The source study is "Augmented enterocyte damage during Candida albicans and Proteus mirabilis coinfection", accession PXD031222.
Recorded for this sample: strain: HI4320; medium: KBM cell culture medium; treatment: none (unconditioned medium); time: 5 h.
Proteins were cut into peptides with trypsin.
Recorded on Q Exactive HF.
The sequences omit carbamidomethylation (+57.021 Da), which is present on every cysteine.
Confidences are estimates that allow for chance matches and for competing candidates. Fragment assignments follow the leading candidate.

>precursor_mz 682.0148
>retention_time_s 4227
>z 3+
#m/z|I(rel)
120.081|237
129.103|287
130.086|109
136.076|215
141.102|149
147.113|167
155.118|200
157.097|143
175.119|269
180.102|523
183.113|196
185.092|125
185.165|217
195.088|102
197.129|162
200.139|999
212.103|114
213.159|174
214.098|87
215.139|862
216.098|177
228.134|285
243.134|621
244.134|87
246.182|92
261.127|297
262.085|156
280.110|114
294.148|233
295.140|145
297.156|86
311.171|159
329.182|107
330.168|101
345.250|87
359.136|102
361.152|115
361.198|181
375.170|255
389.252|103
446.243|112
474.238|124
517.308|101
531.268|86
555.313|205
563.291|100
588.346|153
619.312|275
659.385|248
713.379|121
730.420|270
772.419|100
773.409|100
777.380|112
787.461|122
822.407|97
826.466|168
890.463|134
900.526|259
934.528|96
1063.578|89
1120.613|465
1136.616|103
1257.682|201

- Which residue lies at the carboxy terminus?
  Residue: arginine (R).

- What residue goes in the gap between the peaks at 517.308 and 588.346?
  Gap 71.038: alanine (A), residue mass 71.037.

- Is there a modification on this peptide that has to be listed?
  Yes; oxidation on M7.

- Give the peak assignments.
  y1	175.119
y3	389.252
y4	517.308
y5	588.346
y6	659.385
y7	730.420
y9	900.526
y11	1120.613
y12	1257.682
b2	243.134
b3	330.168
a2	215.139
internal PGG	212.103
internal GGM[Oxidation]	262.085
internal PGGM[Oxidation]	359.136
internal GGM[Oxidation]V	361.152
imm(Y)	136.076

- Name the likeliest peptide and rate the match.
  LESPGGM[Oxidation]VHGYGLAAAQLTR
Estimated probability: 0.98
Lower-ranked matches: none

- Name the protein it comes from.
  Probable protease (sohB, B4EW27, Proteus mirabilis), residues 140 to 159.

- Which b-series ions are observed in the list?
  b2 and b3.